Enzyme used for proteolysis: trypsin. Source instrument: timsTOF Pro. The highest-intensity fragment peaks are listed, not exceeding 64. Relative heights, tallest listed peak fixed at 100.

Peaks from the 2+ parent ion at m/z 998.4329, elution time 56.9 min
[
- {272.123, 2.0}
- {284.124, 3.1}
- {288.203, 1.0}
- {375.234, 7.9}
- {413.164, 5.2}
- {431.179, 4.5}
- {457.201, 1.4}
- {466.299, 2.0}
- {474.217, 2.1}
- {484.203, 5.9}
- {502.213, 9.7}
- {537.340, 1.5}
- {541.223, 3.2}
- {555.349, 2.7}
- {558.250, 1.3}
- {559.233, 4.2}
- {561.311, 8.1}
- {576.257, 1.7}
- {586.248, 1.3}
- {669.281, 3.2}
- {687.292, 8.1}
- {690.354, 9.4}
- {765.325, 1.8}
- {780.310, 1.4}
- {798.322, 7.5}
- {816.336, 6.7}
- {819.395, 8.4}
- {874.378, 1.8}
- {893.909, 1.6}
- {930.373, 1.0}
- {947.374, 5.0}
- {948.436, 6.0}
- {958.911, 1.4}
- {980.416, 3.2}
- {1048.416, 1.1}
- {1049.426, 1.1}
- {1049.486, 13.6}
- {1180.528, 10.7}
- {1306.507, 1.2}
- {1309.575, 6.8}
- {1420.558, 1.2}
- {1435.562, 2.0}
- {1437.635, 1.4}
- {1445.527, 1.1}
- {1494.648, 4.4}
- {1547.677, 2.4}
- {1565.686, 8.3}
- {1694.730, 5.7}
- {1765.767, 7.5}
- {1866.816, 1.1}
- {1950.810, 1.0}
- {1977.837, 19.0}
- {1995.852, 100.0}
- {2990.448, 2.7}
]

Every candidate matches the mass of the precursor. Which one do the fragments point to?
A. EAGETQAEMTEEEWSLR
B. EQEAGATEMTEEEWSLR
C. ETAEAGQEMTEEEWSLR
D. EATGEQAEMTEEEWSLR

C = ETAEAGQEMTEEEWSLR. Count of matched b and y ions: 16 for A, 17 for B, 24 for C and 17 for D.

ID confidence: 0.99
Ions assigned:
AEA internal: 272.123
b3-18: 284.124
y2: 288.203
y3: 375.234
b4-18: 413.164
b4: 431.179
a5: 474.217
b5-18: 484.203
b5: 502.213
b6-18: 541.223
b6: 559.233
y4: 561.311
b7-18: 669.281
b7: 687.292
y5: 690.354
b8-18: 798.322
b8: 816.336
y6: 819.395
y15-18^2+: 874.378
b9: 947.374
y7: 948.436
b10: 1048.416
b10 isotope: 1049.426
y8: 1049.486
y9: 1180.528
b12: 1306.507
y10: 1309.575
b13: 1435.562
y11: 1437.635
y12: 1494.648
y13-18: 1547.677
y13: 1565.686
y14: 1694.730
y15: 1765.767
y16: 1866.816
precursor: 1995.852